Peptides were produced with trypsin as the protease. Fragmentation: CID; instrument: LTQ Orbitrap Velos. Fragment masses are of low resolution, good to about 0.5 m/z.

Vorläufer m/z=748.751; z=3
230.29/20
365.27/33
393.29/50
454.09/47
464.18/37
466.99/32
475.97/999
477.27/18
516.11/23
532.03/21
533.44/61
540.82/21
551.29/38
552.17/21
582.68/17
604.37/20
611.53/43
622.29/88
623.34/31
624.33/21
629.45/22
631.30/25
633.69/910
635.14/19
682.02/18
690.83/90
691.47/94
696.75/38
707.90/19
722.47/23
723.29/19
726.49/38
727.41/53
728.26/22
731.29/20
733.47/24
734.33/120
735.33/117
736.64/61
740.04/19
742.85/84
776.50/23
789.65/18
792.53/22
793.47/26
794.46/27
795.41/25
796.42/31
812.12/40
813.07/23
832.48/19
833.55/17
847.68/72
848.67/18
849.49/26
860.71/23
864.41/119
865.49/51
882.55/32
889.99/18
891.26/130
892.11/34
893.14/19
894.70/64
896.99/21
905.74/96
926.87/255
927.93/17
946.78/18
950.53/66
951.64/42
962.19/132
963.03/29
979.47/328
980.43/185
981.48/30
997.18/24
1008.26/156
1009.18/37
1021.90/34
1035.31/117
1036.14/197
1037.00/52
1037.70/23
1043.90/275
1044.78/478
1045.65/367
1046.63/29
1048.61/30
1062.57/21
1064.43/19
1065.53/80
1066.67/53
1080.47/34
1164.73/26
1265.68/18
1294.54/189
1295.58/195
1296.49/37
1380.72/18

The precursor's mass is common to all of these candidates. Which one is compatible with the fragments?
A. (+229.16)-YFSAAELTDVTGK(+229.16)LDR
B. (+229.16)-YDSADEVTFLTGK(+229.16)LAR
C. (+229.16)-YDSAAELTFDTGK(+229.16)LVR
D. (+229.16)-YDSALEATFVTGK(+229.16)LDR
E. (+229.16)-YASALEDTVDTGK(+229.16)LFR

Choice E ((+229.16)-YASALEDTVDTGK(+229.16)LFR). Matches among the b and y ions: 3 for A, 5 for B, 10 for C, 11 for D and 28 for E.

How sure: secure, 99%
Peak assignments: {"365.27": "a1+", "393.29": "b1+", "464.18": "b2+", "475.97": "y6++", "540.82": "b8++", "551.29": "b3+", "622.29": "b4+", "623.34": "b4+ 13C", "633.69": "y9++", "690.83": "y10++", "742.85": "prec-H2O+++", "792.53": "y4+", "812.12": "y12++", "849.49": "y5+", "864.41": "b6+", "865.49": "b6+ 13C", "891.26": "y14++", "905.74": "b13++", "926.87": "y15++", "950.53": "y6+", "951.64": "y6+ 13C", "962.19": "b14++", "979.47": "b7+", "980.43": "b7+ 13C", "1035.31": "b15++", "1065.53": "y7+", "1066.67": "y7+ 13C", "1080.47": "b8+", "1164.73": "y8+", "1265.68": "y9+", "1294.54": "b10+", "1380.72": "y10+"}